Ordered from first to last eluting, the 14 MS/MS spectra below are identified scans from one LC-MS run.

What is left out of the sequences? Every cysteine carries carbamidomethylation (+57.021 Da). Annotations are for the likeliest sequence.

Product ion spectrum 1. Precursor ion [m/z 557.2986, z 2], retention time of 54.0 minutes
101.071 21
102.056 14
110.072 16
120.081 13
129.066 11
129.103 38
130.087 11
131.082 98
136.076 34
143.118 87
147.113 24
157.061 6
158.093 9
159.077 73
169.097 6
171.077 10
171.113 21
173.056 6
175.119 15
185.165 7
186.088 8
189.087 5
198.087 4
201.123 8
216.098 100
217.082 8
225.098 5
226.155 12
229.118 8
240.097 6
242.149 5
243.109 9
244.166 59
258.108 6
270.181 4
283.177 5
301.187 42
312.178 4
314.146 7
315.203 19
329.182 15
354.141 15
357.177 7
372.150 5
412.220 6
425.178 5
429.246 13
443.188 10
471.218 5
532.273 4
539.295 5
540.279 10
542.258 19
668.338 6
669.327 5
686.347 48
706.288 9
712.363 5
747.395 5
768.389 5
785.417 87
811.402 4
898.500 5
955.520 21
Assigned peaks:
m/z 147.113: y1 +K
m/z 244.166: y2 +P
m/z 315.203: y3 +A
m/z 429.246: y4 +N
m/z 686.347: y6 +EQ
m/z 785.417: y7 +V
m/z 898.500: y8 +I
m/z 955.520: y9 +G
m/z 159.077: b2 +SA
m/z 216.098: b3 +G
m/z 329.182: b4 +I
m/z 129.103: y1-H2O
m/z 130.087: y1-NH3
m/z 226.155: y2-H2O
m/z 412.220: y4-NH3
m/z 540.279: y5-NH3
m/z 669.327: y6-NH3
m/z 768.389: y7-NH3
m/z 198.087: b3-H2O
m/z 131.082: a2
m/z 301.187: a4
m/z 129.066: internal AG
m/z 143.118: internal GI-CO
m/z 158.093: internal NA-CO
m/z 169.097: internal AP
m/z 171.113: internal GI
m/z 186.088: internal NA
m/z 201.123: internal VE-CO
m/z 229.118: internal VE
m/z 240.097: internal EQ-H2O
m/z 242.149: internal AGI
m/z 243.109: internal QN
m/z 258.108: internal EQ
m/z 270.181: internal GIV
m/z 314.146: internal QNA
m/z 354.141: internal EQN-H2O
m/z 357.177: internal VEQ
m/z 372.150: internal EQN
m/z 443.188: internal EQNA
m/z 471.218: internal VEQN
m/z 101.071: Imm-Q
m/z 102.056: Imm-E
Top candidate: SAGIVEQNAPK
Estimated probability: 0.99
Other candidates: none
Theoretical neutral mass: 1112.5826 Da

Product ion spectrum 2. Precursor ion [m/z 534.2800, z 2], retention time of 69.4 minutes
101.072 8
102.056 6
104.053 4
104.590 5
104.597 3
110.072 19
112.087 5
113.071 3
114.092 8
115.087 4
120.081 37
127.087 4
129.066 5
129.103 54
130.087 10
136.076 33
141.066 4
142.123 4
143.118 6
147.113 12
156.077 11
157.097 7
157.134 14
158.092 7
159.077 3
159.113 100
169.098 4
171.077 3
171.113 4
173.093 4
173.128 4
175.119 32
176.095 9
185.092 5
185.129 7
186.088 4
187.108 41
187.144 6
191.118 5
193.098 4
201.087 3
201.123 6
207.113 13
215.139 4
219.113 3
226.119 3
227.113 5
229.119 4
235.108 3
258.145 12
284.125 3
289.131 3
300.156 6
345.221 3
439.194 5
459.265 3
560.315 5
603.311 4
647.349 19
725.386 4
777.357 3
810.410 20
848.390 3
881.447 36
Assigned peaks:
m/z 175.119: y1 +R
m/z 345.221: y3 +GL
m/z 459.265: y4 +N
m/z 560.315: y5 +T
m/z 647.349: y6 +S
m/z 810.410: y7 +Y
m/z 881.447: y8 +A
m/z 187.108: b2 +SV
m/z 258.145: b3 +A
m/z 158.092: y1-NH3
m/z 169.098: b2-H2O
m/z 159.113: a2
m/z 143.118: internal VA-CO
m/z 171.113: internal VA
m/z 207.113: internal AY-CO
m/z 235.108: internal AY
m/z 112.087: Imm-R-NH3
m/z 136.076: Imm-Y
Top candidate: SVAYSTNGLR
Estimated probability: 0.99
Other candidates: none
Theoretical neutral mass: 1066.5407 Da

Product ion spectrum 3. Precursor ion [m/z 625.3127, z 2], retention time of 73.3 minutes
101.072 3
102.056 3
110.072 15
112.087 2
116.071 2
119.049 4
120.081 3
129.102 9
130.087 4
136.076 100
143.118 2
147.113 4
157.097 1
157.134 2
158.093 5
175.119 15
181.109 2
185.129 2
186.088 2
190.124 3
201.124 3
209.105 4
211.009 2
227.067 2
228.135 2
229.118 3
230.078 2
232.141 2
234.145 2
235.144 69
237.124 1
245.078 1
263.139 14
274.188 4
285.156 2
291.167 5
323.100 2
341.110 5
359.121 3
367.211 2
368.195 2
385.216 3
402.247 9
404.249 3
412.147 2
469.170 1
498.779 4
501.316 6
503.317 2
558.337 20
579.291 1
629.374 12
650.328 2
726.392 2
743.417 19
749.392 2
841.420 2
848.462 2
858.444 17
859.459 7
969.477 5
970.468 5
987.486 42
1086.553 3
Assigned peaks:
m/z 175.119: y1 +R
m/z 274.188: y2 +V
m/z 402.247: y3 +Q
m/z 501.316: y4 +V
m/z 558.337: y5 +G
m/z 629.374: y6 +A
m/z 743.417: y7 +N
m/z 858.444: y8 +D
m/z 987.486: y9 +E
m/z 1086.553: y10 +V
m/z 263.139: b2 +YV
m/z 158.093: y1-NH3
m/z 385.216: y3-NH3
m/z 726.392: y7-NH3
m/z 841.420: y8-NH3
m/z 969.477: y9-H2O
m/z 970.468: y9-NH3
m/z 235.144: a2
m/z 129.102: internal GV-CO
m/z 157.097: internal GV
m/z 186.088: internal NA
m/z 201.124: internal VE-CO
m/z 227.067: internal ED-H2O
m/z 228.135: internal VQ
m/z 229.118: internal VE
m/z 230.078: internal DN
m/z 245.078: internal ED
m/z 285.156: internal GVQ
m/z 341.110: internal EDN-H2O
m/z 359.121: internal EDN
m/z 101.072: Imm-Q
m/z 102.056: Imm-E
m/z 112.087: Imm-R-NH3
m/z 136.076: Imm-Y
Top candidate: YVEDNAGVQVR
Estimated probability: 0.99
Other candidates: none
Theoretical neutral mass: 1248.6099 Da

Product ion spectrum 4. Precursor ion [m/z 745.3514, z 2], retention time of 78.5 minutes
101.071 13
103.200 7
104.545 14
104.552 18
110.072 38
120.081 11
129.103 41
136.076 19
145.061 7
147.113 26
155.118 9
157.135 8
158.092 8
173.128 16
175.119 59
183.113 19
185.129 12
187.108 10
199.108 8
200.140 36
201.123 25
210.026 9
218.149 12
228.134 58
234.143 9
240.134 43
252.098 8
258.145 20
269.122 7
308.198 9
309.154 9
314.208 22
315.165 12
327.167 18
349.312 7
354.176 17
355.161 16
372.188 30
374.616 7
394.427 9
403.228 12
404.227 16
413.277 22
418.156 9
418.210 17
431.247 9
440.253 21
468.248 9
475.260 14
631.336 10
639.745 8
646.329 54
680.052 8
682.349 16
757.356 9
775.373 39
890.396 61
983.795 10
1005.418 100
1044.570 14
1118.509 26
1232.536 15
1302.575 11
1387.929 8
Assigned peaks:
m/z 175.119: y1 +R
m/z 404.227: y3 +TQ
m/z 475.260: y4 +A
m/z 646.329: y6 +GN
m/z 775.373: y7 +E
m/z 890.396: y8 +D
m/z 1005.418: y9 +D
m/z 1118.509: y10 +I
m/z 1232.536: y11 +N
m/z 145.061: b2 +GS
m/z 258.145: b3 +L
m/z 372.188: b4 +N
m/z 158.092: y1-NH3
m/z 757.356: y7-H2O
m/z 240.134: b3-H2O
m/z 354.176: b4-H2O
m/z 355.161: b4-NH3
m/z 468.248: b5-NH3
m/z 173.128: internal SL-CO
m/z 183.113: internal SL-H2O
m/z 200.140: internal LN-CO
m/z 201.123: internal SL
m/z 228.134: internal LN
m/z 315.165: internal SLN
m/z 101.071: Imm-Q
Top candidate: GSLNIDDEGNATQR
Estimated probability: 0.99
Other candidates: none
Theoretical neutral mass: 1488.6805 Da

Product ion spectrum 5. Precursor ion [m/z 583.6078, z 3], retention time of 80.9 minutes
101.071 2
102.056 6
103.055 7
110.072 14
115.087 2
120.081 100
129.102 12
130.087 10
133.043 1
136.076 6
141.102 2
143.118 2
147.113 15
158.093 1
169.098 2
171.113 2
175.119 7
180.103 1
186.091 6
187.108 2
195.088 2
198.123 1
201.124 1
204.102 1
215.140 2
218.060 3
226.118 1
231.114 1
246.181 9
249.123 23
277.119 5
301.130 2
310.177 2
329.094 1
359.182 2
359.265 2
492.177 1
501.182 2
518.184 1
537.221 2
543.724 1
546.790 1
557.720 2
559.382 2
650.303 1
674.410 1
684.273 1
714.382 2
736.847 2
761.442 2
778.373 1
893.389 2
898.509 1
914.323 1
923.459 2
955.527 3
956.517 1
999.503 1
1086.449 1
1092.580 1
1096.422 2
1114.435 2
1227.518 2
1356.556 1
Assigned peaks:
m/z 147.113: y1 +K
m/z 246.181: y2 +V
m/z 359.265: y3 +L
m/z 559.382: y5 +SL
m/z 674.410: y6 +D
m/z 761.442: y7 +S
m/z 898.509: y8 +H
m/z 955.527: y9 +G
m/z 1092.580: y10 +H
m/z 546.790: y10 2+
m/z 736.847: y13 2+ +GCY
m/z 277.119: b2 +FE
m/z 129.102: y1-H2O
m/z 130.087: y1-NH3
m/z 249.123: a2
m/z 195.088: internal HG
m/z 201.124: internal SL
m/z 218.060: internal GC
m/z 301.130: internal YH
m/z 518.184: internal GCYH
m/z 102.056: Imm-E
m/z 110.072: Imm-H
m/z 120.081: Imm-F
m/z 133.043: Imm-C(cam)
m/z 136.076: Imm-Y
Top candidate: FEGCYHGHSDSLLVK
Estimated probability: 0.99
Other candidates: none
Theoretical neutral mass: 1747.7988 Da

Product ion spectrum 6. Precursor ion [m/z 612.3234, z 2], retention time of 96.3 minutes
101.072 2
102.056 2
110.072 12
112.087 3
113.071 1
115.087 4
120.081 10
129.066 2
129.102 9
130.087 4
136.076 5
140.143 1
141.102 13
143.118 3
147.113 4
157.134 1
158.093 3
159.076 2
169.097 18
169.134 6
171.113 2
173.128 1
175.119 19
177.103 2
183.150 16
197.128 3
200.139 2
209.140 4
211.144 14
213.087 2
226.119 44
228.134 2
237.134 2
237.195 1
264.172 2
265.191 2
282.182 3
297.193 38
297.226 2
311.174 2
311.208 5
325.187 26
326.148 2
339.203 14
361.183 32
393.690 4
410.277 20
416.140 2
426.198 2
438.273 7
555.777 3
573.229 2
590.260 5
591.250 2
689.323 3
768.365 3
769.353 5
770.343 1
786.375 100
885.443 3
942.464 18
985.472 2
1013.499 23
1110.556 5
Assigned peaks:
m/z 175.119: y1 +R
m/z 361.183: y3 +GE
m/z 590.260: y5 +ND
m/z 689.323: y6 +V
m/z 786.375: y7 +P
m/z 393.690: y7 2+
m/z 885.443: y8 +V
m/z 942.464: y9 +G
m/z 1013.499: y10 +A
m/z 1110.556: y11 +P
m/z 555.777: y11 2+
m/z 211.144: b2 +LP
m/z 282.182: b3 +A
m/z 339.203: b4 +G
m/z 438.273: b5 +V
m/z 158.093: y1-NH3
m/z 573.229: y5-NH3
m/z 768.365: y7-H2O
m/z 769.353: y7-NH3
m/z 264.172: b3-H2O
m/z 183.150: a2
m/z 311.208: a4
m/z 410.277: a5
m/z 101.072: internal AG-CO
m/z 129.066: internal AG
m/z 141.102: internal PA-CO
m/z 169.097: internal PA
m/z 169.134: internal VP-CO
m/z 197.128: internal VP
m/z 226.119: internal PAG
m/z 228.134: internal AGV
m/z 311.174: internal PVN
m/z 325.187: internal PAGV
m/z 416.140: internal NDGE
m/z 426.198: internal PVND
m/z 102.056: Imm-E
m/z 112.087: Imm-R-NH3
Top candidate: LPAGVPVNDGER
Estimated probability: 0.99
Other candidates: none
Theoretical neutral mass: 1222.6306 Da

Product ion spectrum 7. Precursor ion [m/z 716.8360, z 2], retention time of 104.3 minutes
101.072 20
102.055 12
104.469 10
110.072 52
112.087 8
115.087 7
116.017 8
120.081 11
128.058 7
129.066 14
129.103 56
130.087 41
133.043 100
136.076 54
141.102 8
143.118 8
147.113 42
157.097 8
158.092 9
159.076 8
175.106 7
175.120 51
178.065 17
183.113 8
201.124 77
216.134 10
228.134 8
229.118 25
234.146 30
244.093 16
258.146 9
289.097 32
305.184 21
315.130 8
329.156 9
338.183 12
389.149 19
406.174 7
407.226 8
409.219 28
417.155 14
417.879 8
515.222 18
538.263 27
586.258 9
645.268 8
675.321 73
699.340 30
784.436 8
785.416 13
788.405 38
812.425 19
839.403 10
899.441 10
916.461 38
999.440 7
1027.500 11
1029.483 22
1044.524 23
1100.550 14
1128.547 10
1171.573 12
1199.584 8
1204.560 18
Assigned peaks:
m/z 175.120: y1 +R
m/z 338.183: y2 +Y
m/z 409.219: y3 +A
m/z 538.263: y4 +E
m/z 675.321: y5 +H
m/z 788.405: y6 +I
m/z 916.461: y7 +Q
m/z 1044.524: y8 +Q
m/z 1204.560: y9 +C
m/z 229.118: b2 +DL
m/z 389.149: b3 +C
m/z 645.268: b5 +QQ
m/z 158.092: y1-NH3
m/z 329.156: y5-H2O 2+
m/z 899.441: y7-NH3
m/z 1027.500: y8-NH3
m/z 201.124: a2
m/z 289.097: internal CQ
m/z 417.155: internal CQQ
m/z 101.072: Imm-Q
m/z 102.055: Imm-E
m/z 110.072: Imm-H
m/z 112.087: Imm-R-NH3
m/z 133.043: Imm-C(cam)
m/z 136.076: Imm-Y
Top candidate: DLCQQIHEAYR
Estimated probability: 0.99
Other candidates: none
Theoretical neutral mass: 1431.6565 Da
Likely interfering peptide: RGDADALLCGVASK, 2+, precursor 716.86. Ions: y1 147.113, y2 234.146, y3 305.184, b5 515.222, b6 586.258, b7 699.340, b8 812.425, b10 1029.483, b11 1128.547, b12 1199.584

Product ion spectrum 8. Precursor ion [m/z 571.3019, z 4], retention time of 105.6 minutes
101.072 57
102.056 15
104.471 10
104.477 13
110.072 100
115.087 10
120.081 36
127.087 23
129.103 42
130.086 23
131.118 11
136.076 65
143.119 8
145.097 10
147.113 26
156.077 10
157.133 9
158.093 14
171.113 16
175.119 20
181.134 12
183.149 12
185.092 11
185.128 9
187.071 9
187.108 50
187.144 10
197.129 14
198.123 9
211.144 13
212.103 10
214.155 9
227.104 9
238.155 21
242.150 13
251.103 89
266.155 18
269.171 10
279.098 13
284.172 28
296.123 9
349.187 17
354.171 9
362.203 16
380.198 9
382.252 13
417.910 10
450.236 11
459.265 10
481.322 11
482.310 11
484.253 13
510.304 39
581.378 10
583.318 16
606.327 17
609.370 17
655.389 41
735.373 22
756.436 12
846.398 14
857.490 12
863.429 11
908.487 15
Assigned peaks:
m/z 147.113: y1 +K
m/z 284.172: y2 +H
m/z 484.253: y4 +AE
m/z 583.318: y5 +V
m/z 908.487: y8 +PEV
m/z 510.304: b5
m/z 609.370: b6 +V
m/z 129.103: y1-H2O
m/z 130.086: y1-NH3
m/z 380.198: b4-NH3
m/z 482.310: a5
m/z 581.378: a6
m/z 101.072: Imm-Q
m/z 102.056: Imm-E
m/z 110.072: Imm-H
Top candidate: KGPNLVQLADNHSPEVVAEHK
Estimated probability: 0.90
Other candidates: none
Theoretical neutral mass: 2281.1815 Da

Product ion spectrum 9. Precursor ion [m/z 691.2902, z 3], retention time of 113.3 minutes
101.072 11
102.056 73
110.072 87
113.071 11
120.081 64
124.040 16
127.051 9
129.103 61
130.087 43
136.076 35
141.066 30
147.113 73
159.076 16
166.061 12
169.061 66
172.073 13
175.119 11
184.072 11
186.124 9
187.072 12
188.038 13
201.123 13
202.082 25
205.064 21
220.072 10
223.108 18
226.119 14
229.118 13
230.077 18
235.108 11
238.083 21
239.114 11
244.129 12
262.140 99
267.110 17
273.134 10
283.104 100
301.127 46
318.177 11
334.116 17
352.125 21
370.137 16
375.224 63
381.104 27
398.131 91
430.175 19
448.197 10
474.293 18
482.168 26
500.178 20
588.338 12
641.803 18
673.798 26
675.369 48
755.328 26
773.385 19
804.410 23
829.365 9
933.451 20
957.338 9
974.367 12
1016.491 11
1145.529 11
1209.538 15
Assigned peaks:
m/z 147.113: y1 +K
m/z 262.140: y2 +D
m/z 375.224: y3 +L
m/z 474.293: y4 +V
m/z 588.338: y5 +N
m/z 675.369: y6 +S
m/z 804.410: y7 +E
m/z 933.451: y8 +E
m/z 1209.538: y10 +EM[Oxidation]
m/z 673.798: y11 2+ +H
m/z 755.328: y12 2+ +Y
m/z 187.072: b2 +EG
m/z 129.103: y1-H2O
m/z 130.087: y1-NH3
m/z 244.129: y2-H2O
m/z 1016.491: y9-CH4SO
m/z 1145.529: y10-CH4SO
m/z 641.803: y11-CH4SO 2+
m/z 169.061: b2-H2O
m/z 283.104: b3-H2O
m/z 398.131: b4-H2O
m/z 974.367: b8-H2O
m/z 102.056: a1
m/z 159.076: a2
m/z 172.073: internal GN
m/z 184.072: internal SN-H2O
m/z 201.123: internal LD-CO
m/z 202.082: internal SN
m/z 229.118: internal LD
m/z 230.077: internal ND
m/z 239.114: internal HE-CO
m/z 267.110: internal HE
m/z 273.134: internal YH-CO
m/z 301.127: internal YH
m/z 430.175: internal YHE
m/z 448.197: internal FYH
m/z 110.072: Imm-H
m/z 120.081: Imm-F
m/z 136.076: Imm-Y
Top candidate: EGNDFYHEM[Oxidation]EESNVLDK
Estimated probability: 0.99
Other candidates: none
Theoretical neutral mass: 2070.8477 Da

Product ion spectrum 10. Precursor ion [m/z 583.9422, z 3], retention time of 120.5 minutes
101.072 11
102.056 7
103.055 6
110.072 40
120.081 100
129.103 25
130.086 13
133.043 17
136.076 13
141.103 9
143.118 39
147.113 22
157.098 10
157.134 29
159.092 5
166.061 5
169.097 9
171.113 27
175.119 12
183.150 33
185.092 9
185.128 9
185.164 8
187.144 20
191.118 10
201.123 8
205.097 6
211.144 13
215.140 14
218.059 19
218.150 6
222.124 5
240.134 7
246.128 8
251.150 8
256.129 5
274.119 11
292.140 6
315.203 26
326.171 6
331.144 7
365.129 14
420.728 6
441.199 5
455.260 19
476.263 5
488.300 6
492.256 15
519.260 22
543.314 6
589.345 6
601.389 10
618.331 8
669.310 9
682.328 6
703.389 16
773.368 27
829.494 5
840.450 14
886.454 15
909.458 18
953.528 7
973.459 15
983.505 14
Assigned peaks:
m/z 147.113: y1 +K
m/z 519.260: y5
m/z 682.328: y6 +Y
m/z 973.459: y9 +PGH
m/z 171.113: b2 +VA
m/z 129.103: y1-H2O
m/z 130.086: y1-NH3
m/z 455.260: y5-CH4SO
m/z 909.458: y9-CH4SO
m/z 143.118: a2
m/z 292.140: internal PGH
m/z 331.144: internal GCL
m/z 365.129: internal FGC
m/z 102.056: Imm-E
m/z 110.072: Imm-H
m/z 120.081: Imm-F
m/z 133.043: Imm-C(cam)
m/z 136.076: Imm-Y
Top candidate: VAFGCLEPGHYPAGM[Oxidation]K
Estimated probability: 0.90
Other candidates: none
Theoretical neutral mass: 1748.8014 Da

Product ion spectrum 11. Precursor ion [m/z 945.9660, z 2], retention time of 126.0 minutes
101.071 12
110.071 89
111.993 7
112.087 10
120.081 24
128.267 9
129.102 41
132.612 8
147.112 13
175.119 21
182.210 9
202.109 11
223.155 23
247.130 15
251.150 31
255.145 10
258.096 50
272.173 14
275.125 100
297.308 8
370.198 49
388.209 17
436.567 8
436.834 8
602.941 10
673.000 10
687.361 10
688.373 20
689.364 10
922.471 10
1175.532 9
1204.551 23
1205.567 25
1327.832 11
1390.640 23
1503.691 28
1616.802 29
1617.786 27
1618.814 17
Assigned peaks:
m/z 175.119: y1 +R
m/z 272.173: y2 +P
m/z 688.373: y6
m/z 1390.640: y13
m/z 1616.802: y15 +LL
m/z 275.125: b2 +HH
m/z 388.209: b3 +L
m/z 687.361: b6 +LAD
m/z 255.145: y2-NH3
m/z 370.198: b3-H2O
m/z 247.130: a2
m/z 223.155: internal HL-CO
m/z 251.150: internal HL
m/z 110.071: Imm-H
m/z 112.087: Imm-R-NH3
m/z 120.081: Imm-F
Top candidate: HHLLADGCAVEPFATPR
Estimated probability: 0.90
Other candidates: none
Theoretical neutral mass: 1889.9207 Da

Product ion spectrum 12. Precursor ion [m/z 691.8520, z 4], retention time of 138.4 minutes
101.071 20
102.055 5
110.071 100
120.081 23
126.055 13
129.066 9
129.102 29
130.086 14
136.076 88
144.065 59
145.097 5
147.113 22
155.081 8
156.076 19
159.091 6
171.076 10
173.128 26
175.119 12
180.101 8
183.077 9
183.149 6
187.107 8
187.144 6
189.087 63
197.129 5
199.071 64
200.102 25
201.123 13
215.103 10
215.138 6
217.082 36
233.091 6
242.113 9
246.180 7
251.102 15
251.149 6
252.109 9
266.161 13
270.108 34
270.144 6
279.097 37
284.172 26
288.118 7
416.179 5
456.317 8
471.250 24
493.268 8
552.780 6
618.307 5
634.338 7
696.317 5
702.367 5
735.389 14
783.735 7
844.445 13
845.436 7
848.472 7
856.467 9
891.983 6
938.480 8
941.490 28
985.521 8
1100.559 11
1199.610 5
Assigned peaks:
m/z 147.113: y1 +K
m/z 284.172: y2 +H
m/z 634.338: y5 +HNV
m/z 735.389: y6 +T
m/z 848.472: y7 +L
m/z 493.268: y8 2+ +H
m/z 1100.559: y9 +D
m/z 856.467: y16 2+
m/z 891.983: y17 2+ +A
m/z 783.735: y22 3+
m/z 217.082: b2 +DT
m/z 288.118: b3 +A
m/z 416.179: b4 +Q
m/z 129.102: y1-H2O
m/z 130.086: y1-NH3
m/z 266.161: y2-H2O
m/z 199.071: b2-H2O
m/z 270.108: b3-H2O
m/z 189.087: a2
m/z 129.066: internal AG
m/z 187.107: internal DV-CO
m/z 187.144: internal LT-CO
m/z 197.129: internal LT-H2O
m/z 200.102: internal AQ
m/z 215.103: internal DV
m/z 215.138: internal LT
m/z 251.149: internal HL
m/z 252.109: internal NH
m/z 101.071: Imm-Q
m/z 110.071: Imm-H
Top candidate: DTAQTDVNHAGAGLTLVDHLTHNVHK
Estimated probability: 0.99
Other candidates: none
Theoretical neutral mass: 2763.3689 Da

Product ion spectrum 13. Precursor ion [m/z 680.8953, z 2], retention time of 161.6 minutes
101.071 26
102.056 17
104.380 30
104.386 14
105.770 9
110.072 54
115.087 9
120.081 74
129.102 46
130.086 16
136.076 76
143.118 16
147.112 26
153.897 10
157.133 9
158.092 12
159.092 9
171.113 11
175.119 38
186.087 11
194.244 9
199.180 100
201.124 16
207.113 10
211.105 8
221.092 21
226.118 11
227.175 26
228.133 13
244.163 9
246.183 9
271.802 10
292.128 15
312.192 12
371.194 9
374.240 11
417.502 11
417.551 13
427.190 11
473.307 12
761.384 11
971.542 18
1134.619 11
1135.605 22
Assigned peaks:
m/z 147.112: y1 +K
m/z 246.183: y2 +V
m/z 374.240: y3 +Q
m/z 473.307: y4 +V
m/z 971.542: y9
m/z 1134.619: y10 +Y
m/z 227.175: b2 +II
m/z 129.102: y1-H2O
m/z 130.086: y1-NH3
m/z 199.180: a2
m/z 292.128: internal YGA
m/z 371.194: internal LEQ
m/z 101.071: Imm-Q
m/z 102.056: Imm-E
m/z 136.076: Imm-Y
Top candidate: IIYGALEQVQVK
Estimated probability: 0.99
Other candidates: none
Theoretical neutral mass: 1359.7762 Da

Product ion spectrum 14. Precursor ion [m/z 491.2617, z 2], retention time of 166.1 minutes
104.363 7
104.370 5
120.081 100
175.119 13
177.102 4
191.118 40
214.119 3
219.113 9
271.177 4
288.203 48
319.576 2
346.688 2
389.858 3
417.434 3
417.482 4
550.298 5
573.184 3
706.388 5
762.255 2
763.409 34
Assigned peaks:
m/z 175.119: y1 +R
m/z 288.203: y2 +I
m/z 550.298: y4 +FD
m/z 706.388: y6 +GV
m/z 763.409: y7 +G
m/z 219.113: b2 +AF
m/z 271.177: y2-NH3
m/z 191.118: a2
m/z 214.119: internal GGV
m/z 120.081: Imm-F
Top candidate: AFGGVFDIR
Estimated probability: 0.99
Other candidates: none
Theoretical neutral mass: 980.5080 Da

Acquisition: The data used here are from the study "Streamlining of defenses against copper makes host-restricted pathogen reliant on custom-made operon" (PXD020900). Species sampled: Bordetella bronchiseptica. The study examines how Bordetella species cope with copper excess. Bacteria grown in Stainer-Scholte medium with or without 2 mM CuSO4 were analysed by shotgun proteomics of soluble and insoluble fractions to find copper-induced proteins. Sample conditions: material: cells; medium: Stainer-Scholte medium. Proteins were digested with trypsin. What were the spectra measured on? Q Exactive.